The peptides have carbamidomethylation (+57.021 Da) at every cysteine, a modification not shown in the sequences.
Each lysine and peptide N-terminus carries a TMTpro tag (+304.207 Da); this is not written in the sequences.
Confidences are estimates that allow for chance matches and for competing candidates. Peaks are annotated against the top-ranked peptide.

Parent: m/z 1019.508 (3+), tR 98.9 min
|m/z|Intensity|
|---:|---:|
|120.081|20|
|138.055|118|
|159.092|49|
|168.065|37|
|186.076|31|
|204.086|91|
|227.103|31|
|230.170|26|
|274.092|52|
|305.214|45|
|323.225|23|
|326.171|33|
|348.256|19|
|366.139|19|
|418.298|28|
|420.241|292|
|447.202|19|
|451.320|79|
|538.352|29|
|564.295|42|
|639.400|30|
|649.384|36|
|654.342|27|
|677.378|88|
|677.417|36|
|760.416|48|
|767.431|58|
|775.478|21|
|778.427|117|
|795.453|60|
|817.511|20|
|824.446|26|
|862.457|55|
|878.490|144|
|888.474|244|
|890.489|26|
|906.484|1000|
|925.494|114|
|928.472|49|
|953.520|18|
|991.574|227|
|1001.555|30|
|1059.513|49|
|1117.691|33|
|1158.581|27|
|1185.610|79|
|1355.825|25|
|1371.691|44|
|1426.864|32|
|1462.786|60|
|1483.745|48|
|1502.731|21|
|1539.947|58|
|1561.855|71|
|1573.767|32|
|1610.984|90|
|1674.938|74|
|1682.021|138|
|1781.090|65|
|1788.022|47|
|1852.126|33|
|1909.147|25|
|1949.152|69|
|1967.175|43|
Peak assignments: y1 +K (451.320) | y2 +S (538.352) | y3 +T (639.400) | y5 +CE (928.472) | y6 +M (1059.513) | y7 +V (1158.581) | y10 +PEV (1483.745) | b1 +D (420.241) | b3 +SF (654.342) | b4 +I (767.431) | b5 +G (824.446) | b6 +T (925.494) | b8 +PY (1185.610) | b9 +W (1371.691) | b10 +M (1502.731) | b11 +A (1573.767) | internal PEV (326.171) | internal PYW (447.202) | Imm-F (120.081) | Imm-W (159.092) | tag ion (305.214)
Potential peptides:
- DSFIGTPYWMAPEVVMCETSK (prob. 99%)
Mods: only the fixed ones; Theoretical neutral mass: 3055.4990 Da; Explained intensity: 25%; Backbone bonds with an ion: 15 of 20; Protein: STE20-like serine/threonine-protein kinase (Slk, O08815)

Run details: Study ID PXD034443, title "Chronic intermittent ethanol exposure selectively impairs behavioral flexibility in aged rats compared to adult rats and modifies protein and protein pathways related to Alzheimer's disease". The biological material was derived from Rattus norvegicus. Young adult (8 weeks) and aged (70 weeks) rats received ethanol or water by gavage every other day ten times, then were tested for spatial memory and behavioral flexibility. Hippocampal proteomes and phosphoproteomes were compared between ethanol- and water-treated rats within each age group using TMTpro multiplexing, with one plex per age group fractionated into many runs. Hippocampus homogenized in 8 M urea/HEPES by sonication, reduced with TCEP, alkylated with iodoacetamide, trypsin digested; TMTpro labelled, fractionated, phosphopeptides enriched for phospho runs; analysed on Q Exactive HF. Experimental condition: material: hippocampus; time: aged (70 weeks old at start); tmt mix: ethanol gavage and water gavage rats; fraction: 17. Digestion of the proteins employed trypsin. MS/MS acquired on Q Exactive HF.